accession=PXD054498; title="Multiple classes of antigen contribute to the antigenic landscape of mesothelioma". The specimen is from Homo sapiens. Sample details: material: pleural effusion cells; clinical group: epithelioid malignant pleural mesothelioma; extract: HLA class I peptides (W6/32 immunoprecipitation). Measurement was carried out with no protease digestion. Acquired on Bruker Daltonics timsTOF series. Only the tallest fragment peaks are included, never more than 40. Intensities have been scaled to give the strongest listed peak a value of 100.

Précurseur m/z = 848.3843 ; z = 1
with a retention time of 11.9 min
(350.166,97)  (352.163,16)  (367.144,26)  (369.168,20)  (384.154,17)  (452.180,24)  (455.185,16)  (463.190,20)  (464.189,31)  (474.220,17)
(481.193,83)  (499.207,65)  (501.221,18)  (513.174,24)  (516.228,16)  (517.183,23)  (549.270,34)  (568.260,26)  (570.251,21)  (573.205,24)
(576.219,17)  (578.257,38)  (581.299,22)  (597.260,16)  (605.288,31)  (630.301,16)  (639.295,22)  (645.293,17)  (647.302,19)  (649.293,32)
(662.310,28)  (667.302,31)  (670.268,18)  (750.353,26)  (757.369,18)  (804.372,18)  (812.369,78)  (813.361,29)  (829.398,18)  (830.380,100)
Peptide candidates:
* GEGGPTPAY (confidence 90%)
Mods: none
Molecular formula: C37H53N9O14
Calculated mass: 847.3712 Da
Mass error: +6.9 ppm
Backbone bonds with an ion: 4 of 8
Species: Homo sapiens
Neutral mass: 847.377 Da
Marked peaks:
  350.166 y3
  605.288 y6
  662.310 y7
  499.207 b6
  667.302 b8
  481.193 b6-H2O
  578.257 b7-H2O
  649.293 b8-H2O
  639.295 a8
  830.380 parent-H2O